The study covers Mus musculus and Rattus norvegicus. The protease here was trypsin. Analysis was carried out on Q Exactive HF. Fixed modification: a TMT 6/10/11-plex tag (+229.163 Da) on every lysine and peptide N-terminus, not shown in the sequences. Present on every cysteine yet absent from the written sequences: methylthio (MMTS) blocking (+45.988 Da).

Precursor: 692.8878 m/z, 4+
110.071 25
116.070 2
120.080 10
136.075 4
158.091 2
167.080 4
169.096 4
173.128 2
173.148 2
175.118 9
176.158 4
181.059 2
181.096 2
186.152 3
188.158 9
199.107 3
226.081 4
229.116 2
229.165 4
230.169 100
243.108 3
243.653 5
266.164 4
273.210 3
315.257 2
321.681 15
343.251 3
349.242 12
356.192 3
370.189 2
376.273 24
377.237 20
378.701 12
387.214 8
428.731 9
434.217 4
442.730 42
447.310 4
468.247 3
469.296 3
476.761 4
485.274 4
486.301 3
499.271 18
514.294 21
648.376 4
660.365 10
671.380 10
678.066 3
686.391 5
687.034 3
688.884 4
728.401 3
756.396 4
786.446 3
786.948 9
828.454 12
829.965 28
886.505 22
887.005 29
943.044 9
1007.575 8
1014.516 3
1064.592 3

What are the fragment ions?
y1 +R	175.118
y6	660.365
y8 +PA	828.454
y10 +GE	1014.516
y11^2 +K	686.391
y13^2 +SL	786.446
y14^2 +S	829.965
y15^2 +L	886.505
y16^2 +L	943.044
b1 +F	377.237
b2 +H	514.294
b3^2 +Q	321.681
b4 +N	756.396
b4^2	378.701
b5^2 +Q	442.730
b6^2 +L	499.271
y1-17	158.091
b4-17^2	370.189
b5-17^2	434.217
a1	349.242
a2	486.301
a4	728.401
internal PA	169.096
internal PT-18	181.096
internal PT	199.107
internal QN	243.108
internal NQL	356.192
imm H	110.071
imm F	120.080
whole tag	230.169
y15^2 M+1	887.005

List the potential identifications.
FHQNQLLSSLKGEPAPTLSSR (0.99)

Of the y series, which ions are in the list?
y1, y6, y8, y10, y11, y13, y14, y15 and y16.

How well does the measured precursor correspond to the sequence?
Calculated m/z 692.8919 implies an error of -6.0 ppm.

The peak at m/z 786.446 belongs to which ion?
The ion observed at m/z 786.446 is y13^2. It represents the last 13 residues (SLKGEPAPTLSSR), charge 2+.

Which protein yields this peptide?
mRNA decay activator protein ZFP36L1 (Zfp36l1, P17431, Rattus norvegicus), residues 62 to 82.